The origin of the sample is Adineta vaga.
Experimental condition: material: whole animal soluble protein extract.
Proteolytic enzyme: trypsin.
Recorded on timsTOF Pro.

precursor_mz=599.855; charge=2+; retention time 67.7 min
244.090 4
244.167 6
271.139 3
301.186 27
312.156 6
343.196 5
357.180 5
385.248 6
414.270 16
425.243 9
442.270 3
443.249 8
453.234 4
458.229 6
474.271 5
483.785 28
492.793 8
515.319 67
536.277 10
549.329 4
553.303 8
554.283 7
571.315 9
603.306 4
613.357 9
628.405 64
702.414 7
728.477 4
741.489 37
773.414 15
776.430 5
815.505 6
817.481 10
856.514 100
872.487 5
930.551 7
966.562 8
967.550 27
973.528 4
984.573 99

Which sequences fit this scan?
TLQDLITLGPK
Probability: 0.99

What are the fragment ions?
856.514 y8; 984.573 y9; 515.319 y5; 628.405 y6; 741.489 y7; 483.785 y9-H2O++; 967.550 y9-NH3; 301.186 y3; 414.270 y4; 571.315 b5; 492.793 y9++; 553.303 b5-H2O; 966.562 y9-H2O; 443.249 internal DLIT; 554.283 b5-NH3; 458.229 b4; 244.167 y2; 385.248 internal ITLG; 343.196 b3; 357.180 internal LQD; 549.329 y10++

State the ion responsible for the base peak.
m/z 856.514: y8, the last 8 residues (DLITLGPK), charge 1+.

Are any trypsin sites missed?
No.

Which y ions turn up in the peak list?
y2, y3, y4, y5, y6, y7, y8, y9 and y10.

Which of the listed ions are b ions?
b3, b4 and b5.